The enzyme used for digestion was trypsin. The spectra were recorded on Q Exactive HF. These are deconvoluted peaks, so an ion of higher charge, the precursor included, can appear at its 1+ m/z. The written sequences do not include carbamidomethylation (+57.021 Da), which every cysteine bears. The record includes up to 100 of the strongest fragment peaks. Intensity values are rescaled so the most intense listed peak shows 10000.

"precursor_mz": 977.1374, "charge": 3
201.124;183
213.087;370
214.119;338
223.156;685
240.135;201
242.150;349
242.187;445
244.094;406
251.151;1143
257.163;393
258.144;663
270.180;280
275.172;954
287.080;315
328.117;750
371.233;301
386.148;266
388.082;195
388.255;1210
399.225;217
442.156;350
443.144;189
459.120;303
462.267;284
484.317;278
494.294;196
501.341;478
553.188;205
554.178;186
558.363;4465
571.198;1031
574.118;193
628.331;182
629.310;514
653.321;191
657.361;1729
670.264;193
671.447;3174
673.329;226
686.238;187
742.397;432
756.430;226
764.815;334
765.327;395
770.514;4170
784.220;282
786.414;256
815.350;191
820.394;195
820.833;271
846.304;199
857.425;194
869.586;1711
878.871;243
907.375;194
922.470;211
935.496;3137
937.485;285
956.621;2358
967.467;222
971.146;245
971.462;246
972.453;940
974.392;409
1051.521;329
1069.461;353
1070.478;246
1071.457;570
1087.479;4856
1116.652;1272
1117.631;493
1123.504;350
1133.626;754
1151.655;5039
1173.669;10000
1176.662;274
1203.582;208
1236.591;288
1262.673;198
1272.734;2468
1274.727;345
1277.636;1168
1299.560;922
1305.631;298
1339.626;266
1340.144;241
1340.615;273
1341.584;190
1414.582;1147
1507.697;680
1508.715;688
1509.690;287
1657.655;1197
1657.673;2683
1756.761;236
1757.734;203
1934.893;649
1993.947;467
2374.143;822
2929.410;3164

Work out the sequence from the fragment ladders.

The precursor ion (m/z 977.1374, charge 3+) has a neutral mass of 2928.390 Da.

y-ion ladder, read starting at the C-terminus, from H2O plus a proton (19.018):
y2 275.172: +256.154 = a gap that may be K + Q (this step gives no order)
y3 388.255: +113.083 = L/I
y4 501.341: +113.086 = L/I
y5 558.363: +57.022 = G
y6 671.447: +113.084 = L/I
y7 770.514: +99.067 = V
y8 869.586: +99.072 = V
y9 956.621: +87.035 = S
y10 1116.652: +160.031 = C(+57.02)
y11 1173.669: +57.017 = G
y12 1272.734: +99.065 = V
Subtract the last y ion from the whole peptide (MH+): 1656.66 = an unread stretch

b ladder as read from the N-terminus, with a proton (1.007) as the base:
b2 242.187: +241.180 = a gap that may be K + L/I (this step gives no order)
b4 484.317: +242.130 = a gap that may be E + L/I, or K + N (this step gives no order)
b6 742.397: +258.080 = maybe E + E
b7 857.425: +115.028 = D
b8 972.453: +115.028 = D
b9 1087.479: +115.026 = D
b11 1299.560: +212.081 = a gap that may be D + P (this step gives no order)
b12 1414.582: +115.022 = D
b14 1657.673: +243.091 = a gap that may be D + Q, or E + N, or G + W (this step gives no order)
b15 1756.761: +99.088 = V

So far the sequence reads [241.180][242.130][258.080]DDD[212.081]D[243.091]VGCSVVLGLL[256.154], with masses in place of the unread parts. Mass does not tell L from I, so L stands for either.

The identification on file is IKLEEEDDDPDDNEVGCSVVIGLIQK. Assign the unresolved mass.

IK accounts for the 241.180 gap (calc. 241.179).
LE accounts for the 242.130 gap (calc. 242.127).
EE accounts for the 258.080 gap (calc. 258.085).
PD accounts for the 212.081 gap (calc. 212.080).
NE accounts for the 243.091 gap (calc. 243.086).
QK accounts for the 256.154 gap (calc. 256.154).
Total: 2928.391 Da calculated, 2928.390 Da from the precursor.

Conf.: 99%
Identified fragments: 275.172 = y2 | 388.255 = y3 | 501.341 = y4 | 558.363 = y5 | 671.447 = y6 | 770.514 = y7 | 869.586 = y8 | 956.621 = y9 | 1116.652 = y10 | 1173.669 = y11 | 1272.734 = y12 | 242.187 = b2 | 484.317 = b4 | 742.397 = b6 | 857.425 = b7 | 972.453 = b8 | 1087.479 = b9 | 1299.560 = b11 | 1414.582 = b12 | 764.815 = b13^2 | 1657.673 = b14 | 1756.761 = b15 | 878.871 = b15^2 | 907.375 = b16^2 | 257.163 = y2-H2O | 258.144 = y2-NH3 | 371.233 = y3-NH3 | 1069.461 = b9-H2O | 820.833 = b14-NH3^2 | 1071.457 = b19-H2O^2 | 971.146 = precursor-H2O^3 | 971.462 = precursor-NH3^3 | 2929.410 = precursor | 213.087 = int(DP) | 242.150 = int(IQ) | 244.094 = int(NE) | 270.180 = int(VIG) | 328.117 = int(DDP) | 442.156 = int(PDDN) | 443.144 = int(DDDP) | 571.198 = int(PDDNE) | 670.264 = int(PDDNEV)